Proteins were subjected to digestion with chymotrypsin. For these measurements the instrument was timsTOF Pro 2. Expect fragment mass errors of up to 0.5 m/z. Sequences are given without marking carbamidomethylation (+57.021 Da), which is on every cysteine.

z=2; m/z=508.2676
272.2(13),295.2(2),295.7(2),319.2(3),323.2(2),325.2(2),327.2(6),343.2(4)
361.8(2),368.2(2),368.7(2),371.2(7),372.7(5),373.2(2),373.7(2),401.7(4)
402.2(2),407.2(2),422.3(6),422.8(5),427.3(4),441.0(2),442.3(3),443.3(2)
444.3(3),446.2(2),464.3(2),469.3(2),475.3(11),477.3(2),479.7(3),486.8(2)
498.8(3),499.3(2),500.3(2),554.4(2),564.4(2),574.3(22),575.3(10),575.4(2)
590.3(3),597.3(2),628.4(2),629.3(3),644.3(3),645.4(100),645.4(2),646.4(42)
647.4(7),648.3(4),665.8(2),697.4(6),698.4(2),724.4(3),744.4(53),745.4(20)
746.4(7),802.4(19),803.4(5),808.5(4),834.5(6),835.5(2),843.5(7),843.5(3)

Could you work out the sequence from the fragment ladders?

Precursor at m/z 508.2676 and 2+, hence neutral mass 1014.521 Da.

y ions in order from the C-terminus, measured from water plus a proton (19.018):
y2 319.2: +300.2 = a gap that could be H + Y, or N + W
y3 475.3: +156.1 = R
y4 574.3: +99.0 = V
y5 645.4: +71.1 = A
y6 744.4: +99.0 = V
y7 843.5: +99.1 = V
The last y ion falls 172.0 short of MH+, which corresponds to a gap that could be A + T, or D + G

The b-ion series, read from the N-terminus, with a start of 1.007 (one proton):
b? 272.2: +271.2 = a gap that could be D + R
b? 371.2: +99.0 = V
b? 442.3: +71.1 = A
b? 697.4: +255.1 = a gap that could be R + V
b? 834.5: +137.1 = H
Interval from the last b ion to the full peptide (MH+ less H2O): 163.0 = Y

These steps get as far as <172.0>VVAVRHY, leaving the gaps open.

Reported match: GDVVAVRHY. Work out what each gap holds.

172.0 Da is GD, whose residues add up to 172.048.
The peptide's calculated mass is 1014.525 Da.

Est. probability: 0.99
Labelled peaks:
319.2 y2
475.3 y3
574.3 y4
645.4 y5
744.4 y6
843.5 y7
272.2 b3
371.2 b4
442.3 b5
697.4 b7
834.5 b8
628.4 y5-NH3
575.3 y4+i
698.4 b7+i
745.4 y6+i
835.5 b8+i